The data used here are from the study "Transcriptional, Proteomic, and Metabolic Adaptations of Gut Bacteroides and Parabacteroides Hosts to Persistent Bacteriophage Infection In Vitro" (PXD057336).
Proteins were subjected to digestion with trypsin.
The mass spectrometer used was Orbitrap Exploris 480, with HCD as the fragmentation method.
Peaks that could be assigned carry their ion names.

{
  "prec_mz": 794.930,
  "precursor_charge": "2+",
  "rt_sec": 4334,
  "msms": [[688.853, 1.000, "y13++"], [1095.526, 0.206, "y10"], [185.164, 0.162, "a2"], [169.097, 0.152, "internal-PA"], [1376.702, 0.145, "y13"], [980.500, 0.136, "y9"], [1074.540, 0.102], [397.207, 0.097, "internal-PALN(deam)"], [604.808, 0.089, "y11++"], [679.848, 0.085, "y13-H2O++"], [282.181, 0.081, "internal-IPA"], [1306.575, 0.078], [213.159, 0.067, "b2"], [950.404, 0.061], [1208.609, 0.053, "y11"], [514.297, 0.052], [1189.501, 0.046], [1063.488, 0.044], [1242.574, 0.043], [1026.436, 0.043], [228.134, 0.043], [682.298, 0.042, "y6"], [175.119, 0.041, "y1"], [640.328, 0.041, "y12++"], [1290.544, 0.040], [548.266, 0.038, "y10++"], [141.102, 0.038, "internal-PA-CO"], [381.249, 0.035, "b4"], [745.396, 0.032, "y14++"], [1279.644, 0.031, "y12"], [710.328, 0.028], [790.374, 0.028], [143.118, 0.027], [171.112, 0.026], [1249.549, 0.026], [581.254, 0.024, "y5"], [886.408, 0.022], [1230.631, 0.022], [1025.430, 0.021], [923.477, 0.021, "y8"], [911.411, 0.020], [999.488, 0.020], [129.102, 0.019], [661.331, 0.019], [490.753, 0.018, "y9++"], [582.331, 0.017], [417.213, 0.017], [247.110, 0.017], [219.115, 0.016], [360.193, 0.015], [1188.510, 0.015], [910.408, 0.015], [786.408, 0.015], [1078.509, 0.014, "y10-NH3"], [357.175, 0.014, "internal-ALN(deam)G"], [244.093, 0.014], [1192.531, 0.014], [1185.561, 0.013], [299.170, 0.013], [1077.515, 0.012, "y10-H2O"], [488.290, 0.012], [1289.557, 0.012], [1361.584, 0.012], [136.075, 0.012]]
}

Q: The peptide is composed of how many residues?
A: 15 residues.

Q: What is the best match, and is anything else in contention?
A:
1) VIPALN(deam)GKLTGMSMR: 99%

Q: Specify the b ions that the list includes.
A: b2 and b4.

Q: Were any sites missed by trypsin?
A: 1, C-terminal to K8.

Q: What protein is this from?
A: Glyceraldehyde-3-phosphate dehydrogenase (BT_4263, Q89ZV8, Bacteroides thetaiotaomicron), residues 220 to 234 (shared; other genes: 2).

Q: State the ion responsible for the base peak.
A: The ion y13++ accounts for m/z 688.853: the last 13 residues (PALNGKLTGMSMR), charge 2+.